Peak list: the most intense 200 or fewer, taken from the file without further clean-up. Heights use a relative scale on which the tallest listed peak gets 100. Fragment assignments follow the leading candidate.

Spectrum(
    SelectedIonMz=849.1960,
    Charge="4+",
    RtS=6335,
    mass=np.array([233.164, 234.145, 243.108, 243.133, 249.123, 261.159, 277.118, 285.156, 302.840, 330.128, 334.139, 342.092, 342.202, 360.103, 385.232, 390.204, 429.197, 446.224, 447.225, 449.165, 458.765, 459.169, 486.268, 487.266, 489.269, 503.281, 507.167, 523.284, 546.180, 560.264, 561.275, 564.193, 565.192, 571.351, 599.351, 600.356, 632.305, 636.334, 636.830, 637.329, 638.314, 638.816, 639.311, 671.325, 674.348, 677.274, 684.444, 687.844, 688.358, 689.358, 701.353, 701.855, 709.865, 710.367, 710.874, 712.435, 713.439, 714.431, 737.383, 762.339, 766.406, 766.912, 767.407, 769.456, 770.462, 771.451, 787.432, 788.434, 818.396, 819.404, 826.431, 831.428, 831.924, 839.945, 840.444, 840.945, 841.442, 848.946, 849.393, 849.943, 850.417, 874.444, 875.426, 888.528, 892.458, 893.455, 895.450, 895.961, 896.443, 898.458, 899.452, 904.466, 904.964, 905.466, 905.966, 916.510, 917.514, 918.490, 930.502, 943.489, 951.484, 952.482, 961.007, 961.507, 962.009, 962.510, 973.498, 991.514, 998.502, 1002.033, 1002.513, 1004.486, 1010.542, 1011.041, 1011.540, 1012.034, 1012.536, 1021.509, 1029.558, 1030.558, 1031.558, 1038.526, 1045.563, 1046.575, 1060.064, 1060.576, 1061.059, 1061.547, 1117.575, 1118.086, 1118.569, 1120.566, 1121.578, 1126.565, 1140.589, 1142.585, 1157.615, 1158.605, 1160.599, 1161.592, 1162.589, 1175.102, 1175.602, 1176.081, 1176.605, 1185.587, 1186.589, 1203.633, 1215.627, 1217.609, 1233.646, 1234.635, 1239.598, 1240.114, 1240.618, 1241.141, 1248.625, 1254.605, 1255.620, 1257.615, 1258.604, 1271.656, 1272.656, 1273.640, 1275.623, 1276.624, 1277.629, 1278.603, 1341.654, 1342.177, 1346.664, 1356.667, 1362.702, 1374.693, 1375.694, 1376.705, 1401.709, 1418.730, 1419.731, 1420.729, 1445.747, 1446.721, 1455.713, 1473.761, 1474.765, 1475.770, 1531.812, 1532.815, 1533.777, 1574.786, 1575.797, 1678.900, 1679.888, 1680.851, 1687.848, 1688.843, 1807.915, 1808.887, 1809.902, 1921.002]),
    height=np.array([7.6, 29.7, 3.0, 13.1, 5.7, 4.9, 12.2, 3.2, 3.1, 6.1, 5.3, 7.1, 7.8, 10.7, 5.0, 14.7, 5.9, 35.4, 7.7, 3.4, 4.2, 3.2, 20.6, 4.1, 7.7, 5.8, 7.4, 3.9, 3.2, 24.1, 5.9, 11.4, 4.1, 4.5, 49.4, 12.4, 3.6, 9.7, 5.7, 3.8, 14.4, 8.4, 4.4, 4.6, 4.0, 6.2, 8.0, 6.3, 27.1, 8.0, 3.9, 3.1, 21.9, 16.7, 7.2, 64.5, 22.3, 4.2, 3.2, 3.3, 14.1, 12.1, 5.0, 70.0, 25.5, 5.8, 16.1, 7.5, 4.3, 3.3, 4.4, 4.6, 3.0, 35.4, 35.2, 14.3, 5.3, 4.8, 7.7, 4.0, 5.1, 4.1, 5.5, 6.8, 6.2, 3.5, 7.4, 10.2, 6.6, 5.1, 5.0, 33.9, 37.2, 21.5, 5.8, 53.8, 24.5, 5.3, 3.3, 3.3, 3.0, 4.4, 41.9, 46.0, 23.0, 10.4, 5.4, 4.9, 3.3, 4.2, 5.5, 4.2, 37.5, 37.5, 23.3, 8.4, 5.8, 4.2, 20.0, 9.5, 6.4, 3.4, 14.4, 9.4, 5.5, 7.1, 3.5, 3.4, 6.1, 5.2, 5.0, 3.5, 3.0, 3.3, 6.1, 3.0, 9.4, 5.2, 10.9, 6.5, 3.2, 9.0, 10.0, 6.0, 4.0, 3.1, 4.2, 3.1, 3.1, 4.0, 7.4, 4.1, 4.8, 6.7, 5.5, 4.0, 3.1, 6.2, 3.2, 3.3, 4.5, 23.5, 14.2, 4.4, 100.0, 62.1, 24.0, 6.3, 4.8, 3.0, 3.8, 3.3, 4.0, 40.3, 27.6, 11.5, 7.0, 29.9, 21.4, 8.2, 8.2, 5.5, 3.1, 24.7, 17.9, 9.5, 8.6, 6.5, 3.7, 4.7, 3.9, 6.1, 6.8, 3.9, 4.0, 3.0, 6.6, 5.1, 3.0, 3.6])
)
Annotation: internal FI-CO 233.16 | y2 234.15 | internal NQ 243.11 | internal EI 243.13 | internal FE-CO 249.12 | internal FI 261.16 | internal FE 277.12 | internal DDV 330.13 | internal GFE 334.14 | internal EDD-H2O 342.09 | internal VIE 342.20 | internal EDD 360.10 | b7++ 385.23 | internal IEF 390.20 | y4-NH3 429.20 | y4 446.22 | internal LGFE 447.23 | internal GFED 449.17 | b8++ 458.77 | internal EDDV 459.17 | b4 486.27 | internal VIEF 489.27 | b9++ 523.28 | y5 560.26 | b5 599.35 | b5 isotope 600.36 | y11++ 636.33 | y11++ isotope 636.83 | y11++ 2nd isotope 637.33 | b11++ 638.31 | b11++ isotope 638.82 | a6 684.44 | b12++ 687.84 | y6 688.36 | y6 isotope 689.36 | y12-NH3++ 701.35 | y12-NH3++ isotope 701.86 | y12++ 709.87 | y12++ isotope 710.37 | y12++ 2nd isotope 710.87 | b6 712.44 | b6 isotope 713.44 | b13++ 737.38 | y13++ 766.41 | y13++ isotope 766.91 | y13++ 2nd isotope 767.41 | b7 769.46 | b7 isotope 770.46 | y7 787.43 | y7 isotope 788.43 | y14-NH3++ 831.43 | y14-NH3++ isotope 831.92 | y14++ 839.95 | y14++ isotope 840.44 | y14++ 2nd isotope 840.95 | y14++ 3rd isotope 841.44 | y15-H2O++ 895.45 | y15-NH3++ 895.96 | y8-H2O 898.46 | y15++ 904.47 | y15++ isotope 904.96 | y15++ 2nd isotope 905.47 | y15++ 3rd isotope 905.97 | y16-NH3++ 952.48 | y16++ 961.01 | y16++ isotope 961.51 | y16++ 2nd isotope 962.01 | y16++ 3rd isotope 962.51 | y17-NH3++ 1002.03 | y17++ 1010.54 | y17++ isotope 1011.04 | y17++ 2nd isotope 1011.54 | y17++ 3rd isotope 1012.03 | y9 1029.56 | y9 isotope 1030.56 | y9 2nd isotope 1031.56 | b9 1045.56 | b9 isotope 1046.58 | y18++ 1060.06 | y19++ 1117.58 | y19++ isotope 1118.09 | y10-NH3 1140.59 | b10-H2O 1142.59 | y10 1157.62 | b10 1160.60 | y20++ 1175.10 | y20++ isotope 1175.60 | b11-H2O 1257.62 | b11-NH3 1258.60 | y11 1271.66 | y11 isotope 1272.66 | b11 1275.62 | b11 isotope 1276.62 | b11 2nd isotope 1277.63 | y23++ 1341.65 | b12-H2O 1356.67 | b12 1374.69 | b12 isotope 1375.69 | b12 2nd isotope 1376.71 | y12-NH3 1401.71 | y12 1418.73 | y12 isotope 1419.73 | y12 2nd isotope 1420.73 | y25-H2O++ 1445.75 | b13 1473.76 | b13 isotope 1474.77 | b13 2nd isotope 1475.77 | y13 1531.81 | y13 isotope 1532.82 | y15 1807.92 | y16 1921.00
Top candidate: RVTEILGFEDDVVIEFIFNQLEVKNPDSK (confident)
Molecular formula: C154H241N37O49
Theoretical neutral mass: 3392.7504 Da
Intensity explained: 78%
Backbone bonds with an ion: 22 of 28
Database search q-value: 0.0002
Organism: Mus musculus
Precursor neutral mass: 3392.755 Da
Order taken from the database: R1-E4, L21-E22, P26-D27, S28-K29

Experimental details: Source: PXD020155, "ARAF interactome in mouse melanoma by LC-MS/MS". Sample species: Mus musculus. Recorded for this sample: strain: NRAS-mutated mouse melanoma cells; material: cultured melanoma cells; medium: HAM F-12 with 10% fetal bovine serum; extract: anti-ARAF immunoprecipitation, on-bead tryptic digest. The proteins underwent trypsin digestion. Mass spectrometer: Q Exactive HF-X. Fragmentation method: HCD.